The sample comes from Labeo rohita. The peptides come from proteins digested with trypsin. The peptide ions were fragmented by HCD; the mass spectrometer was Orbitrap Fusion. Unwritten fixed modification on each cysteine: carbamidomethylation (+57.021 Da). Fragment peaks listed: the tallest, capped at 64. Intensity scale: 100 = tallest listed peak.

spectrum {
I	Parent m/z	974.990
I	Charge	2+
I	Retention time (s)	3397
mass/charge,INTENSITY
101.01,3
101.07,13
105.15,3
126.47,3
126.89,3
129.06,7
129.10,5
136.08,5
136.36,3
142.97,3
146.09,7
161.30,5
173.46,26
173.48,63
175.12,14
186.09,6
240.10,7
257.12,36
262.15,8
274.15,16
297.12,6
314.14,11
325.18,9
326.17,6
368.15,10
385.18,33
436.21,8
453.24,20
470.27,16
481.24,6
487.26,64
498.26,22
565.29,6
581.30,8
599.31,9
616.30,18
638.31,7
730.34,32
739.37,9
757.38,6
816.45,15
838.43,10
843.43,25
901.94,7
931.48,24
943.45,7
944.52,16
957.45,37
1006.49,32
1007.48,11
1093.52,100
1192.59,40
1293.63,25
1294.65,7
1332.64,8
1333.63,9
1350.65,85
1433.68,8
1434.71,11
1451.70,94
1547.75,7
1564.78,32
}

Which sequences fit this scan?
AGQQLTGTVSYLNEPQSR (prob. 99%)

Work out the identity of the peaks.
a2 101.07; b2 129.06; Imm-Y 136.08; y1 175.12; int. GQ 186.09; b3-NH3 240.10; b3 257.12; y2 262.15; int. GQQ 314.14; b4-NH3 368.15; b4 385.18; a5 470.27; b5-NH3 481.24; y4 487.26; b5 498.26; b6-H2O 581.30; b6 599.31; y5 616.30; y11-H2O^2 638.31; y6 730.34; b8-H2O 739.37; b8 757.38; b9-H2O 838.43; y7 843.43; y16-H2O^2 901.94; y8 1006.49; y9 1093.52; y10 1192.59; y11 1293.63; y12-H2O 1332.64; y12-NH3 1333.63; y12 1350.65; y13-H2O 1433.68; y13 1451.70; y14-NH3 1547.75; y14 1564.78

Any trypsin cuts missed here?
Zero missed sites.

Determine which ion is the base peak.
m/z: 1093.52 | Ion: y9 | Description: the last 9 residues (SYLNEPQSR), charge 1+

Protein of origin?
Acyl-coenzyme A oxidase (H4Q32_011987, A0ABQ8MKT5), residues 443 to 460.

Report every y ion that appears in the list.
y1, y2, y4, y5, y6, y7, y8, y9, y10, y11, y12, y13 and y14.